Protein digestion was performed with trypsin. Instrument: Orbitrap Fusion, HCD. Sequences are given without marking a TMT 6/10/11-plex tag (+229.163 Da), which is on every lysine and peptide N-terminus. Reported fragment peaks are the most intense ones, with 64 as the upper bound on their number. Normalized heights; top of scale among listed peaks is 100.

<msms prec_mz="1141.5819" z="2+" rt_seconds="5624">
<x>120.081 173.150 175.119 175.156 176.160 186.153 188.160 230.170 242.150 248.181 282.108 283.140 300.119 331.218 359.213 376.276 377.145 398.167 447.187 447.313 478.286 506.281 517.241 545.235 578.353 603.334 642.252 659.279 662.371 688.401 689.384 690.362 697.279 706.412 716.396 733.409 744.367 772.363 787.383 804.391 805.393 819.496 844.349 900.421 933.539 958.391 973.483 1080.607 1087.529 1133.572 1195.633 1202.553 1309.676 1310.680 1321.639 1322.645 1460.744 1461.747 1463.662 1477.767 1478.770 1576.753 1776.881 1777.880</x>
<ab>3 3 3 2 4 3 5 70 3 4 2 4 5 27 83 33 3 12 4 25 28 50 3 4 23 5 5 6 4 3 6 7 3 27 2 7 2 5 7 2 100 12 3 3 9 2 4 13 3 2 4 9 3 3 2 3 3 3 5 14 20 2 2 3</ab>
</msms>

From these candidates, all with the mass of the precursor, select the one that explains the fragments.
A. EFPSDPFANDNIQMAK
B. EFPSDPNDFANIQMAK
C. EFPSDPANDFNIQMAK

Answer: C
A count of matched b and y ions gives 15 for A, 15 for B and 21 for C.

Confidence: 99%
Fragment matches: y1 (376.276), y2 (447.313), y3 (578.353), y4 (706.412), y5 (819.496), y6 (933.539), y7 (1080.607), y8 (1195.633), y9 (1309.676), y11 (1477.767), y14 (1776.881), b1 (359.213), b2 (506.281), b3 (603.334), b4 (690.362), b5 (805.393), b7 (973.483), b8 (1087.529), b9 (1202.553), b11 (1463.662), b12 (1576.753), y4-H2O (688.401), y4-NH3 (689.384), y11-NH3 (1460.744), b5-H2O (787.383), a1 (331.218), a2 (478.286), a4 (662.371), internal IQ (242.150), internal PSD-H2O (282.108), internal PAN (283.140), internal PSD (300.119), internal NDF (377.145), internal DPAN (398.167), internal FPSD (447.187), internal PANDF (545.235), internal PANDFN (659.279), immonium F (120.081), cleaved tag (230.170), y9 13C (1310.680), y11-NH3 13C (1461.747), y11 13C (1478.770), y14 13C (1777.880)